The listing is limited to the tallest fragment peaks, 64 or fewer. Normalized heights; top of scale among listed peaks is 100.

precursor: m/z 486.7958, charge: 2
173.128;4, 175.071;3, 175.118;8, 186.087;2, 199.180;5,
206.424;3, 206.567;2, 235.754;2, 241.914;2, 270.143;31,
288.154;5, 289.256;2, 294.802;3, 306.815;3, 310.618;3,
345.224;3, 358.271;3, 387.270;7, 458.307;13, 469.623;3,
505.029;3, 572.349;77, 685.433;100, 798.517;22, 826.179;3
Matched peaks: 175.118 -> y1+ +R, 387.270 -> y3+ +LV, 458.307 -> y4+ +A, 572.349 -> y5+ +N, 685.433 -> y6+ +L, 798.517 -> y7+ +I, 175.071 -> b2+ +SS, 288.154 -> b3+ +I, 270.143 -> b3-H2O+, 186.087 -> NA internal
Hits:
* SSILNALVR	almost certain
Modifications: none
Formula: C42H77N13O13
Explained intensity: 86%
Backbone bonds with an ion: 6 of 8
Neutral mass: 971.577 Da
Order not shown by the fragments: L7-V8

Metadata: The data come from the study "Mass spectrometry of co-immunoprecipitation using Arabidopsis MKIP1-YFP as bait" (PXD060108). The origin of the sample is Arabidopsis thaliana. Sample conditions: strain: Col-0; extract: anti-YFP co-immunoprecipitate. Protease for the digest: trypsin. For these measurements the instrument was Q Exactive. Multiply charged fragments may be listed at their singly charged m/z, since the data were charge-deconvoluted.